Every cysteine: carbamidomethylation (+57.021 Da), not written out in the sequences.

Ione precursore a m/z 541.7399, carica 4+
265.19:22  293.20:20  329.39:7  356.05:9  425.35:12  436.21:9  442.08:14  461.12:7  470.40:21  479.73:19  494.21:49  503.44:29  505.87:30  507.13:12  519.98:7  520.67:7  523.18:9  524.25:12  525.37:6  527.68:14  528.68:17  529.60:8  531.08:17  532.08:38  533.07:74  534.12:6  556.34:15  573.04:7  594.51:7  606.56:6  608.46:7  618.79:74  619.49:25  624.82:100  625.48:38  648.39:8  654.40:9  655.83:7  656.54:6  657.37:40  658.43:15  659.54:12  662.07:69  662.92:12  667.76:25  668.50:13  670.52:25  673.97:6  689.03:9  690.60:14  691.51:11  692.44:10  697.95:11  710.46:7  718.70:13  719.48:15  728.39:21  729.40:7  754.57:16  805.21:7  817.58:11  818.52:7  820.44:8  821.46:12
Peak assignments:
y3+ +FMK: 425.35
y4+ +M: 556.34
y5+ +T: 657.37
y5++: 329.39
y6+ +A: 728.39
y16+++: 624.82
b2+ +YE: 293.20
b13++: 754.57
a2+: 265.19
y5+ 13C: 658.43
y6+ 13C: 729.40
Suggested sequence: YEDEFGSHKDDIATMFMK [high]
Modified residues: none
Formula: C95H138N22O32S2
Calculated mass: 2162.9289 Da
Share of listed intensity explained: 23%
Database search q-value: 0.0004
Observed mass: 2162.930 Da

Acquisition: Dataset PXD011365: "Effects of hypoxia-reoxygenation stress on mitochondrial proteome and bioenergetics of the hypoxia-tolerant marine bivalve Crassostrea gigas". In terms of species, the sample is from Magallana gigas. Sample conditions: material: gill mitochondria; extract: phosphoprotein-enriched mitochondrial proteins. Digestion protease: trypsin. Fragments were measured at unit resolution, so match them within 0.5 m/z.